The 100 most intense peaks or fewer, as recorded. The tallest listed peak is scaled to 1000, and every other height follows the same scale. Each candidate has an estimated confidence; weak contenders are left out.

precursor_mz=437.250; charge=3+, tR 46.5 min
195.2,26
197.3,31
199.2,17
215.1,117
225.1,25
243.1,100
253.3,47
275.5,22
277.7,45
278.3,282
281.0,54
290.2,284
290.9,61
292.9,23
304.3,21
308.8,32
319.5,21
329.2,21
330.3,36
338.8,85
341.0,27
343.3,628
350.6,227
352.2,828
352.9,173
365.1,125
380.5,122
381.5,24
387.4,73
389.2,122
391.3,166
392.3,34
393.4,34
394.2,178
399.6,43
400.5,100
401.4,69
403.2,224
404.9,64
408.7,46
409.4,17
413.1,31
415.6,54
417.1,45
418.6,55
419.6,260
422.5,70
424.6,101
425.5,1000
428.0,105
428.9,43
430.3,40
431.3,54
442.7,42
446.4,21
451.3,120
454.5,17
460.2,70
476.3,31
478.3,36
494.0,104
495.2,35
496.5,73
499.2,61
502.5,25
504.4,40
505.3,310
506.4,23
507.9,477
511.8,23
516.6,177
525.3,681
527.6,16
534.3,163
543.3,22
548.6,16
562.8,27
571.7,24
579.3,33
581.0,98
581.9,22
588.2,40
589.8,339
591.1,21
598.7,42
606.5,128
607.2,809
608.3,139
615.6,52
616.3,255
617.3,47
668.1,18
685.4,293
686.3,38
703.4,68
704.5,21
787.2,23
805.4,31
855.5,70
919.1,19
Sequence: LEGHGLPTNLPR[Label:13C(6)]
Est. probability: 99%
Formula: C51[13C]6H94N18O17
Intensity explained: 46%
From protein: EH domain-containing protein 2 (Ehd2, Q8BH64)
Taxon: Mus musculus
Neutral mass: 1308.728 Da
Residues the ladder does not order: L1-E2, G3-L6, P11-R12
Annotation: 352.2 = y6++ | 607.2 = b6 | 525.3 = y10-H2O++ | 507.9 = b10-H2O++ | 589.8 = y11-H2O++ | 505.3 = y4 | 278.3 = y2 | 403.2 = b8++ | 516.6 = b10++ | 352.9 = b7++ | 391.3 = y3 | 534.3 = y10++ | 608.3 = b6 isotope | 606.5 = y5 | 451.3 = b9-H2O++ | 215.1 = a2 | 243.1 = b2 | 703.4 = y6 | 392.3 = y3 isotope | 805.4 = b8 | 506.4 = y4 isotope

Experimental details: Sample organism: Mus musculus. Recorded for this sample: strain: TtT/GF; material: cultured cells; silac mix: vehicle (light) and SB431542 TGFβ receptor I inhibitor (heavy); fraction: fraction 16. Cleavage enzyme: trypsin. Instrument: LTQ Orbitrap. Low-resolution MS/MS; allow 0.5 m/z on fragment masses.